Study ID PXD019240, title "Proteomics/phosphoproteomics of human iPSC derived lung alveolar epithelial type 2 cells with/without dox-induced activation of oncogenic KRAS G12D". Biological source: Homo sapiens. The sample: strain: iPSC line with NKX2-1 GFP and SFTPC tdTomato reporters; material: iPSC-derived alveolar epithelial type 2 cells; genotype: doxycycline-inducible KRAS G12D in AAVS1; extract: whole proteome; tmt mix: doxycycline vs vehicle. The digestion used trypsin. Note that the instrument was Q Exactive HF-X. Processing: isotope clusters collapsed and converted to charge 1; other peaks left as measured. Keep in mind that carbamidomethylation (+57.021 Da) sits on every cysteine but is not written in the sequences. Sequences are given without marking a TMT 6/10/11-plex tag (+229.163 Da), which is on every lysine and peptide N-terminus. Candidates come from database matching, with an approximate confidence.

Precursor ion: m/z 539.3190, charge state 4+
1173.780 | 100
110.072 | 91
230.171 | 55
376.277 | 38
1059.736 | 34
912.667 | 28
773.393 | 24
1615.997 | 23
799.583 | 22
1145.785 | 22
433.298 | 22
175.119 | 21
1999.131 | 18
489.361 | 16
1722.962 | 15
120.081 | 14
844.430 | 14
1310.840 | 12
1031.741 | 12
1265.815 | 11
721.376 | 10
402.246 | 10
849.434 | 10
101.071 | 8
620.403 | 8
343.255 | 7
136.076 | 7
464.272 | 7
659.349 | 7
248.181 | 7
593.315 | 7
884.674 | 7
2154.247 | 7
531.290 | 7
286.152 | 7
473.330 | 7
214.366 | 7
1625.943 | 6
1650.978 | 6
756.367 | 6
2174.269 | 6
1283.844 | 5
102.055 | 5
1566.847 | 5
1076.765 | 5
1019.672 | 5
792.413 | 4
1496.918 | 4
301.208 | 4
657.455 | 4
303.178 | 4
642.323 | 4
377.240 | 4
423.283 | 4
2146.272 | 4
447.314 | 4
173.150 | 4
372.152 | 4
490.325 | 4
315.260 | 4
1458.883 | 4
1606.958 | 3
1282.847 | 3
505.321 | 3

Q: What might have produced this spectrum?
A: LVKLFNHANQEVQR
P(correct): 99%

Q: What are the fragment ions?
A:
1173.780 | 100 [b6]
110.072 | 91 [imm. H]
230.171 | 55 [intact tag]
376.277 | 38 [n/a]
1059.736 | 34 [b5]
912.667 | 28 [b4]
773.393 | 24 [y6]
1615.997 | 23 [n/a]
799.583 | 22 [b3]
1145.785 | 22 [a6]
433.298 | 22 [n/a]
175.119 | 21 [y1]
1999.131 | 18 [n/a]
489.361 | 16 [n/a]
1722.962 | 15 [n/a]
120.081 | 14 [imm. F]
844.430 | 14 [y7]
1310.840 | 12 [b7]
1031.741 | 12 [a5]
1265.815 | 11 [n/a]
721.376 | 10 [n/a]
402.246 | 10 [y3]
849.434 | 10 [n/a]
101.071 | 8 [imm. Q]
620.403 | 8 [n/a]
343.255 | 7 [b1]
136.076 | 7 [n/a]
464.272 | 7 [n/a]
659.349 | 7 [y5]
248.181 | 7 [n/a]
593.315 | 7 [n/a]
884.674 | 7 [a4]
2154.247 | 7 [n/a]
531.290 | 7 [y4]
286.152 | 7 [y2-NH3]
473.330 | 7 [n/a]
214.366 | 7 [n/a]
1625.943 | 6 [n/a]
1650.978 | 6 [n/a]
756.367 | 6 [y6-NH3]
2174.269 | 6 [n/a]
1283.844 | 5 [a7 M+1]
102.055 | 5 [imm. E]
1566.847 | 5 [n/a]
1076.765 | 5 [n/a]
1019.672 | 5 [n/a]
792.413 | 4 [n/a]
1496.918 | 4 [n/a]
301.208 | 4 [n/a]
657.455 | 4 [n/a]
303.178 | 4 [y2]
642.323 | 4 [y5-NH3]
377.240 | 4 [n/a]
423.283 | 4 [n/a]
2146.272 | 4 [n/a]
447.314 | 4 [n/a]
173.150 | 4 [n/a]
372.152 | 4 [int(NQE)]
490.325 | 4 [n/a]
315.260 | 4 [a1]
1458.883 | 4 [n/a]
1606.958 | 3 [b10-NH3]
1282.847 | 3 [a7]
505.321 | 3 [n/a]

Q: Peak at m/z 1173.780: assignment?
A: Identity of m/z 1173.780: b6 - the first 6 residues (LVKLFN), charge 1+.